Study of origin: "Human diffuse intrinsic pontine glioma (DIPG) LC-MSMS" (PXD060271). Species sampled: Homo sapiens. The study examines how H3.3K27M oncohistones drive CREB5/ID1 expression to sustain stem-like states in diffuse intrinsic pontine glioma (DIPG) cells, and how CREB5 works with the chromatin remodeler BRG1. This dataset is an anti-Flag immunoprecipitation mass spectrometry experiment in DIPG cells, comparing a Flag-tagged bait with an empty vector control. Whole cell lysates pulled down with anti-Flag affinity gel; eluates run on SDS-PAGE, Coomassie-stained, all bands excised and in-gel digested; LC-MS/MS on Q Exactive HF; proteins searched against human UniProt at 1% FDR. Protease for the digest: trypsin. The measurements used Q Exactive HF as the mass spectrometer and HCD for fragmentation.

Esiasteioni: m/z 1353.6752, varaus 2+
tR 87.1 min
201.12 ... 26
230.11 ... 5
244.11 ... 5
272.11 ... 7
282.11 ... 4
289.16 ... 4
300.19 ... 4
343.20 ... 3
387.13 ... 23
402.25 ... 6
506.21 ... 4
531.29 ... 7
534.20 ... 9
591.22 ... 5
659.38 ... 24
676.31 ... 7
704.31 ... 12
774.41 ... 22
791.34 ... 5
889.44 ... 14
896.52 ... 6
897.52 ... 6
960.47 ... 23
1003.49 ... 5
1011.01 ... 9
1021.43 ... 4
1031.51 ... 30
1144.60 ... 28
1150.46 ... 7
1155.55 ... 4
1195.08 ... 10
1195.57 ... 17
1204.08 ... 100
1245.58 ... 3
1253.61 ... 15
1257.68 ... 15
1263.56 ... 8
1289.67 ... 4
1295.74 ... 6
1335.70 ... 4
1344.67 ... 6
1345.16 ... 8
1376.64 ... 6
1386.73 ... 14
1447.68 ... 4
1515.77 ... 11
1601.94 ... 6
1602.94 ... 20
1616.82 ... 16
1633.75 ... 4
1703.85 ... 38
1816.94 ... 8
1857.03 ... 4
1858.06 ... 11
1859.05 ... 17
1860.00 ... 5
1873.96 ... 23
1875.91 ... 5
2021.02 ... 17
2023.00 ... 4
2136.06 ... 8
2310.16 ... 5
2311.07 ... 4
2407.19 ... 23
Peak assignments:
ion	m/z
b2	201.12
internal PC(pam)-CO	244.11
internal PC(pam)	272.11
y2	289.16
b3	300.19
internal PC(pam)D	387.13
y3	402.25
y4	531.29
internal PC(pam)DF	534.20
internal PC(pam)DFG	591.22
y5	659.38
internal PC(pam)DFGL	704.31
y6	774.41
y7	889.44
y8	960.47
b9	1003.49
y18++	1011.01
y9	1031.51
y10	1144.60
y20++	1155.55
y21-H2O++	1195.08
y21-NH3++	1195.57
y21++	1204.08
y22++	1253.61
y11	1257.68
p-H2O++	1344.67
p-NH3++	1345.16
y12	1386.73
y13	1515.77
y14	1616.82
y15	1703.85
y16	1816.94
y17	1873.96
y18	2021.02
y19	2136.06
ID: TVVPC(pam)DFGLSTEEILAADDKELNR (confident, 99%)
Mods: propionamide on C5; Chemical formula: C116H188N30O42S; Calculated monoisotopic mass: 2705.3218 Da; Intensity explained: 74%; Bonds covered: 21 of 23; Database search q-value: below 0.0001; Protein: Protein KRI1 homolog (KRI1, Q8N9T8); Protein positions: 527-550; Organism: Homo sapiens; Measured neutral mass: 2705.336 Da